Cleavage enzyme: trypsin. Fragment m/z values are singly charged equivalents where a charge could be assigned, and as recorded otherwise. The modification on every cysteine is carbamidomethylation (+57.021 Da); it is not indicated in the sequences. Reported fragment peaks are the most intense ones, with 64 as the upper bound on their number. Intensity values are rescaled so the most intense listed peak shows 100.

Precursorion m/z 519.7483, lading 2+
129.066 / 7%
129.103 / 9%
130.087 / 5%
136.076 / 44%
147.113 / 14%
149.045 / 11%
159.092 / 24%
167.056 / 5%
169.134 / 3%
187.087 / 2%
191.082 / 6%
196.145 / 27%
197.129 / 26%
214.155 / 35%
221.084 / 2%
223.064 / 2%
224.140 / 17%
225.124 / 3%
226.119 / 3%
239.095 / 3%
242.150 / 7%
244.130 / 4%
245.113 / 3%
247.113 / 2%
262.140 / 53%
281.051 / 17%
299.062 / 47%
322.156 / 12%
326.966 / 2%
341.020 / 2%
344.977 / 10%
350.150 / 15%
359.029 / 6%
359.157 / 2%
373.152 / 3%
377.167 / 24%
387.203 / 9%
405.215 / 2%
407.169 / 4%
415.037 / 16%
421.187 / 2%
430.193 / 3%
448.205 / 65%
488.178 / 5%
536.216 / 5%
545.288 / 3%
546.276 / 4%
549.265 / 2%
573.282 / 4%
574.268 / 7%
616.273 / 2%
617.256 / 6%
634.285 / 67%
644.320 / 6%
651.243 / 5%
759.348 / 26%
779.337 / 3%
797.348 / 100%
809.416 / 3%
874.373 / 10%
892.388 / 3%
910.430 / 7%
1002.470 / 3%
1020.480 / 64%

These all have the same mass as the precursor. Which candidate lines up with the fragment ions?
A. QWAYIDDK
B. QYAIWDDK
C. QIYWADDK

QIYWADDK, candidate C.

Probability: 0.99
Fragment assignments: {"129.10": "y1-H2O", "130.09": "y1-NH3", "136.08": "immonium Y", "147.11": "y1", "159.09": "immonium W", "214.16": "a2", "224.14": "b2-H2O", "225.12": "b2-NH3", "242.15": "b2", "244.13": "y2-H2O", "245.11": "y2-NH3", "262.14": "y2", "322.16": "int. YW-CO", "350.15": "int. YW", "359.16": "y3-H2O", "373.15": "int. WAD", "377.17": "y3", "387.20": "b3-H2O", "405.22": "b3", "421.19": "int. YWA", "430.19": "y4-H2O", "448.21": "y4", "488.18": "int. WADD", "536.22": "int. YWAD", "573.28": "b4-H2O", "574.27": "b4-NH3", "616.27": "y5-H2O", "617.26": "y5-NH3", "634.29": "y5", "644.32": "b5-H2O", "759.35": "b6-H2O", "779.34": "y6-H2O", "797.35": "y6", "874.37": "b7-H2O", "892.39": "b7", "910.43": "y7"}